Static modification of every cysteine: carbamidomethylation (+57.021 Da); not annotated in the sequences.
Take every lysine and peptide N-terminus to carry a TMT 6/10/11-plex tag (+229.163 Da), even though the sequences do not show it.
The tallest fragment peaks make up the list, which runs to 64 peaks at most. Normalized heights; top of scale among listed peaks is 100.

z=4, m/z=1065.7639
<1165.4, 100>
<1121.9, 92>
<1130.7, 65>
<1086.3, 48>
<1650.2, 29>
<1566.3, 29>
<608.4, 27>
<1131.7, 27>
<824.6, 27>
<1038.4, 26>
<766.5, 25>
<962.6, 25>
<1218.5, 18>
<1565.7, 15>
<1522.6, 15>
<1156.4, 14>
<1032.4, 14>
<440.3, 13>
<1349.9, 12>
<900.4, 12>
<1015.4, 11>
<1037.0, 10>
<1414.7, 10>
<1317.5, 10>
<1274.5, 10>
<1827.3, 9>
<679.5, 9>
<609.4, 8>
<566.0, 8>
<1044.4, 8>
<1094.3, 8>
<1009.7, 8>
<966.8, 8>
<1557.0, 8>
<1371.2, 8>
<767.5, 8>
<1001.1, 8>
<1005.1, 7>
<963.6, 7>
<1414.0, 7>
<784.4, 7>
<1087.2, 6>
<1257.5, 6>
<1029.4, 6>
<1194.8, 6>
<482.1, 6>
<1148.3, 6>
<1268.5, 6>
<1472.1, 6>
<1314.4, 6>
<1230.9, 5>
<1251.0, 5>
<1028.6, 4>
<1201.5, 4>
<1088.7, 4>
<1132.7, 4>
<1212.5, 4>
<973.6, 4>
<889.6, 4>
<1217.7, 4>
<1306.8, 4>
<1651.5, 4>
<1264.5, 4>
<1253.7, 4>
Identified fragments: y4 at 440.3, y6 +PA at 608.4, y7 +A at 679.5, y8 +S at 766.5, y10 +PV at 962.6, y12 +PA at 1130.7, y12^2 at 566.0, y13 +S at 1217.7, y20^2 at 966.8, y25^2 at 1194.8, y29^2 at 1414.0, b12^2 at 824.6, b18^2 at 1121.9, b19^2 +S at 1165.4, b22^2 +PSN at 1314.4, b23^2 +A at 1349.9, b26^2 +EDT at 1522.6, b27^2 +S at 1565.7, b29^2 +PA at 1650.2, b33^2 at 1827.3, b6-H2O at 973.6, b19-H2O^2 at 1156.4, b27-H2O^2 at 1557.0, b17^2 or y23-H2O^2 at 1086.3, y6 iso1 at 609.4, y8 iso1 at 767.5, y10 iso1 at 963.6, y12 iso1 at 1131.7
Possible peptides:
#1 TLCEEEEEGQGRPQQAVASPSNAEDTSPAPVSAPAPPAR, near certain
Calculated monoisotopic mass: 4259.0240 Da | Precursor mass error: +0.6 ppm | Explained intensity: 68% | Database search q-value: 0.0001 | Species: Homo sapiens | Neutral mass: 4259.026 Da

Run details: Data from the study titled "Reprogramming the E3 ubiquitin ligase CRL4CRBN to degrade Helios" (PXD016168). In terms of species, the sample is from Homo sapiens. Conditions of this sample: run type: fraction series; strain: Jurkat; material: cells; health: T-cell acute lymphoblastic leukemia cell line; time: 4 hours; tmt channels: vehicle (DMSO) x3, ALV1 1 µM, ALV2 1 µM; fraction: 14. The protein sample was treated with trypsin for digestion. Instrument = Orbitrap Fusion Lumos; fragmentation = CID. MS2 resolution: low (0.5 m/z tolerance).